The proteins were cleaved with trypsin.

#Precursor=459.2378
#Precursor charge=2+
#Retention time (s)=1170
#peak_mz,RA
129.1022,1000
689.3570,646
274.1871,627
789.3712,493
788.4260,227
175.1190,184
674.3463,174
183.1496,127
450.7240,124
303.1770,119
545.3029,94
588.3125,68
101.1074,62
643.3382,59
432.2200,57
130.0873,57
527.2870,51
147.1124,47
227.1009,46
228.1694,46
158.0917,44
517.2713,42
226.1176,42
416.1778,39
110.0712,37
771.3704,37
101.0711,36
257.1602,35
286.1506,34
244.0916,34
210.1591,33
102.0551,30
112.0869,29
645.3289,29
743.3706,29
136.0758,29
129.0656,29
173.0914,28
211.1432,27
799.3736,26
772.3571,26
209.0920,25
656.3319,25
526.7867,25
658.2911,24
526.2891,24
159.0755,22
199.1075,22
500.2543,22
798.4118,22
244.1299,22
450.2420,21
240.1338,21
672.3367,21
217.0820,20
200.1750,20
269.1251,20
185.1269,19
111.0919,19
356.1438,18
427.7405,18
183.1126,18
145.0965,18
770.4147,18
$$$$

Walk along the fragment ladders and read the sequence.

With a charge of 2+, the precursor at m/z 459.2378 amounts to 916.461 Da as a neutral molecule.

y series, read from the C-terminus, beginning at water plus a proton (19.018):
y1 175.1190: +156.1012 = R
y2 303.1770: +128.0580 = Q
y3 432.2200: +129.0430 = E
y4 545.3029: +113.0829 = L/I
y5 674.3463: +129.0434 = E
y6 789.3712: +115.0249 = D
Step from the last y ion to MH+: 128.10 = K

The peptide that matches is KDELEQR, with a calculated mass of 916.461 Da. These steps cannot tell L from I.

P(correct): 99%
Fragment ions: imm Q at 101.0711, a1 at 101.1074, imm E at 102.0551, imm R-17 at 112.0869, y1-17 at 158.0917, y1 at 175.1190, b2-18 at 226.1176, b2-17 at 227.1009, b2 at 244.1299, y2-17 at 286.1506, y2 at 303.1770, b3-17 at 356.1438, y3 at 432.2200, p-17^2+ at 450.7240, y4-18 at 527.2870, y4 at 545.3029, y5-18 at 656.3319, y5 at 674.3463, y6-18 at 771.3704, y6 at 789.3712